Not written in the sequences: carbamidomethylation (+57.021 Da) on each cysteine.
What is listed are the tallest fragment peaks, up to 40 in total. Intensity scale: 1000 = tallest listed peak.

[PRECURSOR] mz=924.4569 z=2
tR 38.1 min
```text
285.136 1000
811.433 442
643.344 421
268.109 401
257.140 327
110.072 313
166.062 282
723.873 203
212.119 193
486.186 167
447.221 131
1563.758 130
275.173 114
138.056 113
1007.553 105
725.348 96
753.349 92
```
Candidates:
1. FHPDTGDAPVPAPVGDQK [0.90]
PTMs: none
Elemental formula: C82H122N22O27
Precursor error: +7.7 ppm
Cleavages seen: 6 of 17
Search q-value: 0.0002
Protein match: Nucleobindin-1 (NUCB1, A0A3Q2KN19)
Explained peaks:
H immonium: 110.07
a2+: 257.14
y2+: 275.17
b2+: 285.14
y4+: 447.22
internal-PDTGD: 486.19
y6+: 643.34
y15-NH3++: 725.35
y8+: 811.43
y10+: 1007.55
y16+: 1563.76

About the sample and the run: Biological source: Equus caballus. Synovial fluid treated with hyaluronidase and filtered; native or ProteoMiner-depleted; trypsin (plus Lys-C for depleted) digestion; nanoLC Q Exactive, 60, 90 or 120 min gradients. Conditions of this sample: material: synovial fluid; extract: ProteoMiner depleted. Proteins were proteolysed with trypsin. The measurements were made on Q Exactive.